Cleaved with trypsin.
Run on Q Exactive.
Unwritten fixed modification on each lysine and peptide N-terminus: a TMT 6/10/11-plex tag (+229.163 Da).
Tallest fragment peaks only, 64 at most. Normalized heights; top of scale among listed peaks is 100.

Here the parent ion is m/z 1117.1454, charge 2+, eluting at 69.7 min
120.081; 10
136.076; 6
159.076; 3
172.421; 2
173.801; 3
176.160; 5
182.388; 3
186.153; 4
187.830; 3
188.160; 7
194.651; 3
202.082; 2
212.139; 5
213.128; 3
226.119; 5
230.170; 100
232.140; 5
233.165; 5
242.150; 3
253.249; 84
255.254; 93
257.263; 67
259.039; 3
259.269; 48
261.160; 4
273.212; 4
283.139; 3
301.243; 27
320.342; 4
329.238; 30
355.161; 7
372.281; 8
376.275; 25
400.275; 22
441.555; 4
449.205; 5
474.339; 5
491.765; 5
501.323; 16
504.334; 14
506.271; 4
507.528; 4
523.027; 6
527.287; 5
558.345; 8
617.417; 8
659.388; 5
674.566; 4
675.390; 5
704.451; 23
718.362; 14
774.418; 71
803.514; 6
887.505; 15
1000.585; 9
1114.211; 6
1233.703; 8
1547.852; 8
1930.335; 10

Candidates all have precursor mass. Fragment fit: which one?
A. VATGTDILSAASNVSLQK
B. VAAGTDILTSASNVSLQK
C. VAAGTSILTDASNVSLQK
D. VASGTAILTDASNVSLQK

VATGTDILSAASNVSLQK, candidate A. Matched b and y ions per candidate: 14 for A, 7 for B, 7 for C and 7 for D.

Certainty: firm
Ions assigned: intact tag (230.17); a1 (301.24); b1 (329.24); a2 (372.28); y1 (376.28); b2 (400.28); b3 (501.32); y2 (504.33); b4 (558.35); y3 (617.42); b5 (659.39); y4 (704.45); b6 (774.42); y5 (803.51); b7 (887.51); b8 (1000.59); y10 (1233.70)